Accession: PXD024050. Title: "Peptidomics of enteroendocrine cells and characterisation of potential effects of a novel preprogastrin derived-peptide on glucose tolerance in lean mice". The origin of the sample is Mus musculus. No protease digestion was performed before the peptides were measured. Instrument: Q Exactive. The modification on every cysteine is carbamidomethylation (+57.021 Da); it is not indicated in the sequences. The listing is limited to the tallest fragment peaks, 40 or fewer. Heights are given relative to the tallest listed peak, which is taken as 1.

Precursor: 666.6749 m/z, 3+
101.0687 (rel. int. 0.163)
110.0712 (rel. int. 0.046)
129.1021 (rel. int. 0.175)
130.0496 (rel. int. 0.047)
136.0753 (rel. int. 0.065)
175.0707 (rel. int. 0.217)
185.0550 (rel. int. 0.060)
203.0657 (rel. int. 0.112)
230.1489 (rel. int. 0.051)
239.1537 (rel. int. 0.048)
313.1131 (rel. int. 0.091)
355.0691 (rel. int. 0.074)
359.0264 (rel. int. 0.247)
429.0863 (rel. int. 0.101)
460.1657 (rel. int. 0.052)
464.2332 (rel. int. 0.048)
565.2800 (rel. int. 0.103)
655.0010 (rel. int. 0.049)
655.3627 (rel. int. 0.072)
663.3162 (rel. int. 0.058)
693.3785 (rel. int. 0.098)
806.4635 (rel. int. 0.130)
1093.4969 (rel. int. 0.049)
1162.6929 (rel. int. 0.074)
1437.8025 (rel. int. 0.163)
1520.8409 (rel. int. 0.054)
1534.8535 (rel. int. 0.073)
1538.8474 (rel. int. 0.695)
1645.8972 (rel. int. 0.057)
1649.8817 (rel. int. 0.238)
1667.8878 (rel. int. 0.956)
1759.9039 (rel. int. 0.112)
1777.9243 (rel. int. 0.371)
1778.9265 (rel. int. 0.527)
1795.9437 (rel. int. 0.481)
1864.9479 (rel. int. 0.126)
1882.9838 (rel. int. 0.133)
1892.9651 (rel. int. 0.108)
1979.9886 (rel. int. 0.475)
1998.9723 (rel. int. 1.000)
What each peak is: y4 = 464.2332, y5 = 565.2800, y6 = 693.3785, y7 = 806.4635, y12 = 1437.8025, y13 = 1538.8474, y14 = 1667.8878, y15 = 1795.9437, y16 = 1882.9838, b2 = 203.0657, b4 = 460.1657, b9 = 1093.4969, y13-H2O = 1520.8409, y14-H2O = 1649.8817, y15-H2O = 1777.9243, y15-NH3 = 1778.9265, b2-H2O = 185.0550, b3-H2O = 313.1131, a2 = 175.0707, internal KT = 230.1489
Proposed peptide: DSQETQFRTVLKTKTTD
Probability: 99%
PTMs: none
Elemental formula: C84H140N24O32
Monoisotopic mass: 1997.0065 Da
Precursor error: -1.8 ppm
Matched intensity: 59%
Bonds covered: 10 of 16
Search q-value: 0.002
Source protein: Mucin 17, cell surface associated (Muc17, E9PWP7)
Precursor neutral mass: 1997.003 Da
Residues the ladder does not order: Q6-T9, K14-D17